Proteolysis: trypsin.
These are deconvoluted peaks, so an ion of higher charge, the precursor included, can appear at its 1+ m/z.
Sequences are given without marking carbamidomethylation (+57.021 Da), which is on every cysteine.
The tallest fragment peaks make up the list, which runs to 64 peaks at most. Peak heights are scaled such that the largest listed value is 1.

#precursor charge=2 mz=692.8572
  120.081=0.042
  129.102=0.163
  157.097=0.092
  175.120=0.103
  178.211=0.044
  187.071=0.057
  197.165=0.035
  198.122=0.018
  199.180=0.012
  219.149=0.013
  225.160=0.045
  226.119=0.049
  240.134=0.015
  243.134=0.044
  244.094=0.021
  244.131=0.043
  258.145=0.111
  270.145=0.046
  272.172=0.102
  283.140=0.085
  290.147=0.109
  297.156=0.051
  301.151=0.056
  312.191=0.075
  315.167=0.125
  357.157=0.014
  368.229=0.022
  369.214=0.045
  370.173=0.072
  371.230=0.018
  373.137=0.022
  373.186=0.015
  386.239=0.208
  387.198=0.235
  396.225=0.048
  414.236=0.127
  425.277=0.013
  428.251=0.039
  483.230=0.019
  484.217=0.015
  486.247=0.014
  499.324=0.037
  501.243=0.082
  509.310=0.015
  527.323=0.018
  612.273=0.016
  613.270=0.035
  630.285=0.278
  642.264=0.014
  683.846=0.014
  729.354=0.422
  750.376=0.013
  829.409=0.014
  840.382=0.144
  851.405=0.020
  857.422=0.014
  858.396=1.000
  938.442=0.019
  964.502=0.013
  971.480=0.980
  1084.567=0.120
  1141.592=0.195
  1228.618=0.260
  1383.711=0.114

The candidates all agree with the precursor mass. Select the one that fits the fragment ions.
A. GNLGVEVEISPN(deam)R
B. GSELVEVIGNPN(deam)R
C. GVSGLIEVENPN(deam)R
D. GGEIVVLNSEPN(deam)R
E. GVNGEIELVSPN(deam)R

It is C, GVSGLIEVENPN(deam)R. Matched b and y ions per candidate: 3 for A, 5 for B, 17 for C, 4 for D and 5 for E.

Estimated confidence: 98%
Fragment matches:
mz,ion
129.10,a2
157.10,b2
175.12,y1
226.12,b3-H2O
240.13,SGL-H2O internal
243.13,IE internal
244.09,EN internal
244.13,b3
258.15,SGL internal
283.14,b4-H2O
290.15,y2
301.15,b4
370.17,y3-NH3
371.23,SGLI internal
386.24,a5
387.20,y3
396.23,b5-H2O
414.24,b5
483.23,y4-H2O
484.22,y4-NH3
486.25,y8++
499.32,a6
501.24,y4
509.31,b6-H2O
527.32,b6
612.27,y5-H2O
630.29,y5
729.35,y6
840.38,y7-H2O
858.40,y7
971.48,y8
1084.57,y9
1141.59,y10
1228.62,y11